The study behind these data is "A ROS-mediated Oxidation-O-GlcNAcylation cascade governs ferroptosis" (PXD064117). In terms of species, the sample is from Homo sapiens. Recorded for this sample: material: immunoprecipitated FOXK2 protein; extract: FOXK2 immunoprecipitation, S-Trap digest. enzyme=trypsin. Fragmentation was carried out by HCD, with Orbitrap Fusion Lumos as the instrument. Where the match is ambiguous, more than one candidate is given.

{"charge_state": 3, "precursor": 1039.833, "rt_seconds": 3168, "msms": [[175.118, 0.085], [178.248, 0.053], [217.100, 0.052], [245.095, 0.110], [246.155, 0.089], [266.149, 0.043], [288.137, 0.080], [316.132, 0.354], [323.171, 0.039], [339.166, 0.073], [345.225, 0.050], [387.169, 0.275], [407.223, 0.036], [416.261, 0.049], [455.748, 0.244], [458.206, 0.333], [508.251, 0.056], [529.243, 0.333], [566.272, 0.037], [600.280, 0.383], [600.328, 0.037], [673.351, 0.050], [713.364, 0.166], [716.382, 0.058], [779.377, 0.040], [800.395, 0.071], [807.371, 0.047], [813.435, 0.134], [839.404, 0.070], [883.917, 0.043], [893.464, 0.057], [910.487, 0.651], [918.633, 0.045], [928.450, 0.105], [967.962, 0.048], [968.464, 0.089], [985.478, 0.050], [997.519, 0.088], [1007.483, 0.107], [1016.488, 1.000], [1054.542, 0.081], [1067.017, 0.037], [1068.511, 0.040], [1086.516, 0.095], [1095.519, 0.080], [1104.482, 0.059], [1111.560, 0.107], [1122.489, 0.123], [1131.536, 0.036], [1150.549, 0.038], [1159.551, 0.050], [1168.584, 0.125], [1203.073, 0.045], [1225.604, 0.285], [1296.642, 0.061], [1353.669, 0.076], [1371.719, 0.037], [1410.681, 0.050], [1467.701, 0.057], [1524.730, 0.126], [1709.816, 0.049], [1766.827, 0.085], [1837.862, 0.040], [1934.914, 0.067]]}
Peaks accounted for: 175.118 [y1 +R], 246.155 [y2 +A], 345.225 [y3 +V], 416.261 [y4 +A], 716.382 [y7 +GGW], 813.435 [y8 +P], 407.223 [y8²⁺], 910.487 [y9 +P], 455.748 [y9²⁺], 997.519 [y10 +S], 1054.542 [y11 +G], 1111.560 [y12 +G], 1168.584 [y13 +G], 1225.604 [y14 +G], 1296.642 [y15 +A], 1353.669 [y16 +G], 1410.681 [y17 +G], 1467.701 [y18 +G], 1524.730 [y19 +G], 1709.816 [y22 +GGA], 1766.827 [y23 +G], 883.917 [y23²⁺], 1837.862 [y24 +A], 1934.914 [y25 +P], 967.962 [y25²⁺], 1016.488 [y26²⁺ +P], 1067.017 [y27²⁺ +T], 1095.519 [y28²⁺ +G], 1159.551 [y30²⁺ +GA], 1203.073 [y31²⁺ +S], 245.095 [b2 +(+42.01)-MA], 316.132 [b3 +A], 387.169 [b4 +A], 458.206 [b5 +A], 529.243 [b6 +A], 600.280 [b7 +A], 713.364 [b8 +L], 800.395 [b9 +S], 928.450 [b11 +GA], 985.478 [b12 +G], 1086.516 [b13 +T], 893.464 [y9-NH3], 1007.483 [y26-H2O²⁺], 1150.549 [y30-H2O²⁺], 839.404 [b10-H2O], 1068.511 [b13-H2O], 217.100 [a2], 288.137 [a3], 266.149 [PPA internal], 323.171 [PPAG internal], 339.166 [GSPP internal], 566.272 [PPGGWA internal], 968.464 [y25²⁺ M+1]
Candidate sequences:
  (+42.01)-MAAAAAALSGAGTPPAGGGAGGGGAGGGGSPPGGWAVAR (prob. 99%)
Modifications: acetylation on the N-terminus; Backbone bonds with an ion: 32 of 38; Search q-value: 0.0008; From protein: Forkhead box protein K2 (FOXK2, Q01167); Protein positions: 1-39; Order not shown by the fragments: M1-A2, G10-A11, G18-A20, G33-W35